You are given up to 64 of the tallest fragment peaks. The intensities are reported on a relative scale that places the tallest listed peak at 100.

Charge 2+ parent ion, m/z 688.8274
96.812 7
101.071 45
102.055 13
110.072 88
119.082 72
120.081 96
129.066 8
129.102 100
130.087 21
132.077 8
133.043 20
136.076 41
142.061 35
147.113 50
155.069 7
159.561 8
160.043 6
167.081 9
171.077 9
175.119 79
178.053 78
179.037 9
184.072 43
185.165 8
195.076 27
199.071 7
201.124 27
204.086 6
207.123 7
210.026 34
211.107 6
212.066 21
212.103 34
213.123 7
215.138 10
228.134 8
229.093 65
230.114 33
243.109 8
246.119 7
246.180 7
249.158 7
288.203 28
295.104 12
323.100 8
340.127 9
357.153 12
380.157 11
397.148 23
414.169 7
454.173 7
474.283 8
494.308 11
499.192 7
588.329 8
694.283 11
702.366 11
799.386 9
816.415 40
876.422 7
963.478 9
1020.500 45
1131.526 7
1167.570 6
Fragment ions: 175.119 y1, 288.203 y2, 474.283 y3, 588.329 y4, 702.366 y5, 816.415 y6, 963.478 y7, 1020.500 y8, 229.093 b2, 357.153 b3, 414.169 b4, 799.386 y6-NH3, 1131.526 y9-NH3, 212.066 b2-NH3, 340.127 b3-NH3, 397.148 b4-NH3, 101.071 imm(Q), 120.081 imm(F)
Leading candidate: (cam)-GNQGFNNNWLR 0.50
Precursor neutral mass: 1375.640 Da

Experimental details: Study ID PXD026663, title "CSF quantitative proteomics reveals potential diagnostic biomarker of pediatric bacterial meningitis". Sampled organism(s): Homo sapiens. Sample details: material: cerebrospinal fluid. Protease: trypsin. Spectrometer: Q Exactive. These are deconvoluted peaks, so an ion of higher charge, the precursor included, can appear at its 1+ m/z.